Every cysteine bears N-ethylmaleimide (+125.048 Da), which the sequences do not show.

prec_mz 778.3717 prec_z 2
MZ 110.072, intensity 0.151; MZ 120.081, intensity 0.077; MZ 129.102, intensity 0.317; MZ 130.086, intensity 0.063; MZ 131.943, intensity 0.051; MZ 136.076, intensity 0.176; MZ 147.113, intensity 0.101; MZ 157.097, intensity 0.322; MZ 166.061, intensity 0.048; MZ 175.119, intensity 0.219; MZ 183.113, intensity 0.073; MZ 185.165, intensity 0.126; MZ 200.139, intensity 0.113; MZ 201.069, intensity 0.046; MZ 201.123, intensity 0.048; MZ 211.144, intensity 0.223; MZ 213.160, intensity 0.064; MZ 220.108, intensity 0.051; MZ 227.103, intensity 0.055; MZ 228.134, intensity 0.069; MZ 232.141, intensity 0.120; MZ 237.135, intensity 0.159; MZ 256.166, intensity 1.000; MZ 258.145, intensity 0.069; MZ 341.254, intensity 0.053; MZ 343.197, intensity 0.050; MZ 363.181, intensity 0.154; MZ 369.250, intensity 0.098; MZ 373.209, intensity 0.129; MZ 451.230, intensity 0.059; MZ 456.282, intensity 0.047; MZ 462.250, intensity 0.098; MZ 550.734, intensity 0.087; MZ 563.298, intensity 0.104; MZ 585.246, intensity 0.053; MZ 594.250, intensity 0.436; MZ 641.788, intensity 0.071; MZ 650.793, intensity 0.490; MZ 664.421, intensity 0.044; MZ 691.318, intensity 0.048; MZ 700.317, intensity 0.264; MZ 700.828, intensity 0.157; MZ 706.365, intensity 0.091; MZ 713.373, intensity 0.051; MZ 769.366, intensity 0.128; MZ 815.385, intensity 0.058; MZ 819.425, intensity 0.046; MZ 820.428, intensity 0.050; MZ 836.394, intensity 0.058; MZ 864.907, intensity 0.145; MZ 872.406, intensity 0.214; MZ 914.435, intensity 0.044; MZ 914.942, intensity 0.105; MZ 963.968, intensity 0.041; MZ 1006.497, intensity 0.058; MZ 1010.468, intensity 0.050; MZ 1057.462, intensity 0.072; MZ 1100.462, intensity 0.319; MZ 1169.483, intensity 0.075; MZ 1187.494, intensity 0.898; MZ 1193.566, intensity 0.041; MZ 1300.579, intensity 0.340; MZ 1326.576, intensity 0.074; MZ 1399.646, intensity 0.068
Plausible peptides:
* GVVISCGDHTVMGR (confident)
Modifications: only the fixed ones; Elemental formula: C64H106N20O21S2; Precursor error: +0.4 ppm; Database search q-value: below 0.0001; Stretches of unproven order: G1-V2, D8-H9
Explained peaks:
110.072  imm. H
129.102  a2
157.097  b2
175.119  y1
183.113  int. IS-H2O
185.165  int. VI-CO
201.123  int. IS
213.160  int. VI
232.141  y2
256.166  b3
341.254  a4
363.181  y3
369.250  b4
456.282  b5
462.250  y4
550.734  y9++
563.298  y5
585.246  y10-H2O++
594.250  y10++
641.788  y11-H2O++
650.793  y11++
691.318  b13++
769.366  precursor-H2O++
815.385  y7
872.406  y8
1100.462  y9
1169.483  y10-H2O
1187.494  y10
1193.566  b11
1300.579  y11
1399.646  y12

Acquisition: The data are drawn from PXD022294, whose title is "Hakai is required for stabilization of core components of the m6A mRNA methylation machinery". Derived from Drosophila melanogaster. Recorded for this sample: strain: S2R+; material: cells; genotype: control knockdown (lacZ dsRNA). Digestion of the proteins employed trypsin. The instrument was Q Exactive Plus, and the fragmentation method was HCD.